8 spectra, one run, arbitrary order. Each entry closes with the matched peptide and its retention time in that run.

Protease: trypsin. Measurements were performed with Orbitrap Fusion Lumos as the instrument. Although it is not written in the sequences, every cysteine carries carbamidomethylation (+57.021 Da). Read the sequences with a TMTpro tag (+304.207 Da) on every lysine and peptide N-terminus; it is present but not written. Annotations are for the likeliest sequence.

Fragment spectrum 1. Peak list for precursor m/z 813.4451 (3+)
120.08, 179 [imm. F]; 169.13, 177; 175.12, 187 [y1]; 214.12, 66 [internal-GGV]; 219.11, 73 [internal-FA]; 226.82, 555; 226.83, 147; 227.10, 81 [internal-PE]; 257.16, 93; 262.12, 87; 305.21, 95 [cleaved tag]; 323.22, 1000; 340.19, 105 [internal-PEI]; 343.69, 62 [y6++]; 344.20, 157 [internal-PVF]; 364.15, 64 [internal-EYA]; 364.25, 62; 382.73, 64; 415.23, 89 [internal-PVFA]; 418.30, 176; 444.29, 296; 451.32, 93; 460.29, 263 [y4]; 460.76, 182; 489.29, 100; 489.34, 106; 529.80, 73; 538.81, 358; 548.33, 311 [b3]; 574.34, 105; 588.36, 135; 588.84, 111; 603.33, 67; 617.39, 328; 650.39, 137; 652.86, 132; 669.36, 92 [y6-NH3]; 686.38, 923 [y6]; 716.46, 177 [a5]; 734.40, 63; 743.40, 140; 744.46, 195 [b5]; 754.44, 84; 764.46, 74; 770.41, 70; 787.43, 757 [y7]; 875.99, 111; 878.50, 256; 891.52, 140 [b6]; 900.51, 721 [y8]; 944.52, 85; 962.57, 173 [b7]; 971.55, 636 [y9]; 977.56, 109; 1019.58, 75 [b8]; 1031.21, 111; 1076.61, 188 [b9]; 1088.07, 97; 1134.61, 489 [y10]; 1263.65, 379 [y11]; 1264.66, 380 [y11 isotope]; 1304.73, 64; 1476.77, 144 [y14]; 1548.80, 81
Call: GVSPVFAGGVEYAITPEIATR - 0.99
Eluted at 76.5 min

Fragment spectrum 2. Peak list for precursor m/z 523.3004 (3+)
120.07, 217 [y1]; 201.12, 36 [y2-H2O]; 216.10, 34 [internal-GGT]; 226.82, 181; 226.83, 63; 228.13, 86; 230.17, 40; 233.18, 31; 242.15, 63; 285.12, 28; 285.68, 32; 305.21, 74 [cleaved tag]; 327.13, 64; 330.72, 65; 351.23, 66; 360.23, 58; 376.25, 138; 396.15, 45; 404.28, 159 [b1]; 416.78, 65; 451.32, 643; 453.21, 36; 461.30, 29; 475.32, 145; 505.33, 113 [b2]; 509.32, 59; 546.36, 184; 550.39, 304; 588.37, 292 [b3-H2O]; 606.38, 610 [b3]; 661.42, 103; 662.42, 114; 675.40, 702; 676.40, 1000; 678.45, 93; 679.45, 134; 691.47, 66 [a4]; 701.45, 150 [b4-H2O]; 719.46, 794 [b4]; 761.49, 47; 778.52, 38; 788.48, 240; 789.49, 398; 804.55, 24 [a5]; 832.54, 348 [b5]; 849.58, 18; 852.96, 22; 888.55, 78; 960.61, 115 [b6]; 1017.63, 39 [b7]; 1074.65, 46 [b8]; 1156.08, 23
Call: VTTIIQGGTSSVT - 0.99
Eluted at 69.2 min

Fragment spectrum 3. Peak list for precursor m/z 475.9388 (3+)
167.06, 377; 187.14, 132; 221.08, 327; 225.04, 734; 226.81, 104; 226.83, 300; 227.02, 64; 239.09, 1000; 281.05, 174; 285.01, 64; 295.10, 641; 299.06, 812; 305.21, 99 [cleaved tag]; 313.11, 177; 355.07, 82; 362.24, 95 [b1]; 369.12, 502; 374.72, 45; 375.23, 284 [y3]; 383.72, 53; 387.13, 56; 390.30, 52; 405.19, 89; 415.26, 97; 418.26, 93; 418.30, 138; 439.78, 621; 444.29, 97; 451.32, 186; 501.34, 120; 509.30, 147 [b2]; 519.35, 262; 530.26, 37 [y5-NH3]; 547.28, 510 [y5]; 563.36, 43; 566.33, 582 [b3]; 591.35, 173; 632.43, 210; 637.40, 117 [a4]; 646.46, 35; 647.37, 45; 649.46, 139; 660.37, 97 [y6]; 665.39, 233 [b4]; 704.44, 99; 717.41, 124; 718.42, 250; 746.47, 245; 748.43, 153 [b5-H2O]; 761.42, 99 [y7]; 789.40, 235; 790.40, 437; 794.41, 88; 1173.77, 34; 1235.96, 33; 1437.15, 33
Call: GFGVTLGN[+0.9840]SLR - 0.98
Eluted at 70.1 min

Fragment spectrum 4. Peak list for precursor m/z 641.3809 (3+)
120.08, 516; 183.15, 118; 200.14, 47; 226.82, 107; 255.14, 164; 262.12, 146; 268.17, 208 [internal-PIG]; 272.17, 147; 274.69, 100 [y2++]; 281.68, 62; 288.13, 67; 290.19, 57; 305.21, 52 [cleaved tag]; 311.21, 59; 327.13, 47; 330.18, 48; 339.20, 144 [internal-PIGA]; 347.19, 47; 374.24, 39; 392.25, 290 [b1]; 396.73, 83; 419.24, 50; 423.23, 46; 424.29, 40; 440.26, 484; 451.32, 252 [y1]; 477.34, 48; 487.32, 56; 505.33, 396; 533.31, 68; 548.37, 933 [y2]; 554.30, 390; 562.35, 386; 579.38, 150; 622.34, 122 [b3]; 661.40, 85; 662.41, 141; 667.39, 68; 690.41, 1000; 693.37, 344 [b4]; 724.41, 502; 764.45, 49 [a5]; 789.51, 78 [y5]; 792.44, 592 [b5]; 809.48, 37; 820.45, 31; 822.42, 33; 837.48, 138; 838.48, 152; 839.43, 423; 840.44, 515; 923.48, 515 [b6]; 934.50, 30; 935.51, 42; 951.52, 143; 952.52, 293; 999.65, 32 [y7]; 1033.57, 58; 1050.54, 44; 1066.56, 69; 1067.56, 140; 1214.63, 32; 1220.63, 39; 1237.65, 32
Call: STEAVMPIGALPK - 0.99
Eluted at 75.6 min

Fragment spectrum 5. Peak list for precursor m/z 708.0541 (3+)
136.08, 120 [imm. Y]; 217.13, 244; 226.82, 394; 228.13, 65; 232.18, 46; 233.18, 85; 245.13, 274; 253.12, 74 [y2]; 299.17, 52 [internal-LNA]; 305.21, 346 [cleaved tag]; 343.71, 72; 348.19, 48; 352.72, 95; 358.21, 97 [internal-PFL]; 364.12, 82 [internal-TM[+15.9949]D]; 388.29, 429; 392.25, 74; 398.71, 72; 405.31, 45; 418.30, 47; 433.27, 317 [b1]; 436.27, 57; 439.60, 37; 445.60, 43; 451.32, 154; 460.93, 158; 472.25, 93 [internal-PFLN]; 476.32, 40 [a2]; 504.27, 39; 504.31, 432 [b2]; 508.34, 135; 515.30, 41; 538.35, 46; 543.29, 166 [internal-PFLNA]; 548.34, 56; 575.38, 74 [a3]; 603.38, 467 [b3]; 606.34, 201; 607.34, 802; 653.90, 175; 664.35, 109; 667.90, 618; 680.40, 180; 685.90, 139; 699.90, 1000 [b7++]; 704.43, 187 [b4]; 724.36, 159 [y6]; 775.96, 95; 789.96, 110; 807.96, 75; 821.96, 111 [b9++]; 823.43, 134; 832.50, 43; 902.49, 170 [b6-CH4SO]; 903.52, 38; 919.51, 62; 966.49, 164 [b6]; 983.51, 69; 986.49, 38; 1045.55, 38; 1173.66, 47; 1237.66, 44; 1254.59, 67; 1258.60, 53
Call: QAVTM[+15.9949]DKPFLNAY - 0.99
Eluted at 70.4 min

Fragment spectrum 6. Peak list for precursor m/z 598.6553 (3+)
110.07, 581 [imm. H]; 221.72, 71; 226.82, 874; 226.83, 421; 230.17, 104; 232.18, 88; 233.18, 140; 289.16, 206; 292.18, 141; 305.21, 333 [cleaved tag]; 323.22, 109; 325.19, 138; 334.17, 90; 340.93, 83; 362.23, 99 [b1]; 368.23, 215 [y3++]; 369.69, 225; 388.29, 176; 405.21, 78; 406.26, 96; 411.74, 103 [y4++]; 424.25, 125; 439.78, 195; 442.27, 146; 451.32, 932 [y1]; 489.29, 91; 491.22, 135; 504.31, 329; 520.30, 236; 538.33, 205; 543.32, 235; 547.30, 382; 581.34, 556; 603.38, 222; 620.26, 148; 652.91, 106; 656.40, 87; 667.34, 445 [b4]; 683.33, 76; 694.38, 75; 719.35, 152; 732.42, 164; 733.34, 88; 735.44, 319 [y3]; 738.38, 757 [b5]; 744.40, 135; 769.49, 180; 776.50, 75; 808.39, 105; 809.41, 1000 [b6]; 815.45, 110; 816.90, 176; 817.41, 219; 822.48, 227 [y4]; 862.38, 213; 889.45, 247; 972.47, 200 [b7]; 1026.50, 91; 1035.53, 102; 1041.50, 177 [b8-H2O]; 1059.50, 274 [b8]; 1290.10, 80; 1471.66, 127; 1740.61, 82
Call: GSSMAAYSHFK - 0.99
Eluted at 54.5 min

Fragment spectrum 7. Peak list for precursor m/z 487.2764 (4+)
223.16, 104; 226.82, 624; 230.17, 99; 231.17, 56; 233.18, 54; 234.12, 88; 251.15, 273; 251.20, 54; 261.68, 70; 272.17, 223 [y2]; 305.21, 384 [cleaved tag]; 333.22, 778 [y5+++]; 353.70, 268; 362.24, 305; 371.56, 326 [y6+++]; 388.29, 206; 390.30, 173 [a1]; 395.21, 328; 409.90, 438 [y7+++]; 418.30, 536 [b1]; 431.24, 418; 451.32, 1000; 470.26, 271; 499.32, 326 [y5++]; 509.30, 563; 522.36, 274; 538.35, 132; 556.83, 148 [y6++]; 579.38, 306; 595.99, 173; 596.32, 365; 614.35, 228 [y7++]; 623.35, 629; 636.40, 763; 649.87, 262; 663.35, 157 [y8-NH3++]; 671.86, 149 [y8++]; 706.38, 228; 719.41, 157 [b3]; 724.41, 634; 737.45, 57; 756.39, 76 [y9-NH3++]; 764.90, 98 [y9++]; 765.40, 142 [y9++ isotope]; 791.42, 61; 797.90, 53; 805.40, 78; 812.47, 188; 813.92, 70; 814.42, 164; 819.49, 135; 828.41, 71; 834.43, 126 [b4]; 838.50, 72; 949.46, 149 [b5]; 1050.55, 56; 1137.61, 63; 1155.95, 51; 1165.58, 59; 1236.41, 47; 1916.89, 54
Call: LWN[+0.9840]DDHKRPR - 0.99
Eluted at 45.5 min

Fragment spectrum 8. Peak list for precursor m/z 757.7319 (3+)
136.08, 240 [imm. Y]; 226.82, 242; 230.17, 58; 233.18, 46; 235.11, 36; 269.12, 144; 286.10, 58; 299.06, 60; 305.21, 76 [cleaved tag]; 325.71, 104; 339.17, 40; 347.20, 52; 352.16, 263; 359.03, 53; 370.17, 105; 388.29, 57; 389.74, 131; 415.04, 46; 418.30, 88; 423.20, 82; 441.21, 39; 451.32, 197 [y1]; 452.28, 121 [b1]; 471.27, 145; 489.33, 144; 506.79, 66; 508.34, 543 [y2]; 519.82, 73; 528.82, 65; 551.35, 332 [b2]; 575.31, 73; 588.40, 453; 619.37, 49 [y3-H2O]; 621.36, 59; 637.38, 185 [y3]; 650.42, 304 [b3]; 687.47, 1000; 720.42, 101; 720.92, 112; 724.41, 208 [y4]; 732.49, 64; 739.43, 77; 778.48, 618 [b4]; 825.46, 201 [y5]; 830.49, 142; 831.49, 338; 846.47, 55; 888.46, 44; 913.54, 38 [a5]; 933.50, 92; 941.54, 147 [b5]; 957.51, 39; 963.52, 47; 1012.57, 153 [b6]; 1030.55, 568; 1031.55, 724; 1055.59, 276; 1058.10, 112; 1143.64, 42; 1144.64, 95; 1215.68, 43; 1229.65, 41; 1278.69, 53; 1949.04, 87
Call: FVVQYATDSMTSQ[+0.9840]GK - 0.99
Eluted at 76.5 min